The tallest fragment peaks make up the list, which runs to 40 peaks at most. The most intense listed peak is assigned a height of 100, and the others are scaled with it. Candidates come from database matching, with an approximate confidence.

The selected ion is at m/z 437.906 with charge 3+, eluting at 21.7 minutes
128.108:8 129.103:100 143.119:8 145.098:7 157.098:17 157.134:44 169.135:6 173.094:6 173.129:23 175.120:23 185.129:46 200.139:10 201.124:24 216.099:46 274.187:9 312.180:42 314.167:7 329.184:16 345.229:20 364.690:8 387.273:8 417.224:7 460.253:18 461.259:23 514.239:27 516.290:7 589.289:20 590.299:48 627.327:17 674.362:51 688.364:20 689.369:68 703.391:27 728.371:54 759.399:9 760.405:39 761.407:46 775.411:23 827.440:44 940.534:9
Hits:
1) GVTNIVTLSDHR: 99%
Modified residues: none
Matched intensity: 35%
Bonds covered: 8 of 11
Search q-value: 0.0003
Protein: Thiol peroxidase (C3Y92_17905, A0A4P6HS53)
Residues: 103-114
Cleavage: one end was not made by the enzyme
Stretches of unproven order: G1-V2, T3-N4, S9-D10
Fragment annotation: 129.103 [a2], 728.371 [y6], 827.440 [y7], 312.180 [y2], 514.239 [y4], 175.120 [y1], 157.098 [b2], 627.327 [y5], 329.184 [internal TNI], 940.534 [y8], 364.690 [y6^2+], 314.167 [y5^2+]

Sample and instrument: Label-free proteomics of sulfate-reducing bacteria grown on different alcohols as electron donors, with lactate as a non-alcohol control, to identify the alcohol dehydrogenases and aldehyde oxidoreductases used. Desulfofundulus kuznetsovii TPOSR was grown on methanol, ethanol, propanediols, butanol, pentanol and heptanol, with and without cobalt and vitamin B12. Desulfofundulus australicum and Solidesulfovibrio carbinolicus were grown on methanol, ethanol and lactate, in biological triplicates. Sample details: material: cells; genotype: wild type; treatment: electron donor: methanol; dose: 20 mM; medium: sulfate basal medium with cobalt and vitamin B12; time: mid-exponential phase. The protein sample was treated with trypsin for digestion. Fragment spectra were generated by HCD and measured on Orbitrap Exploris 480.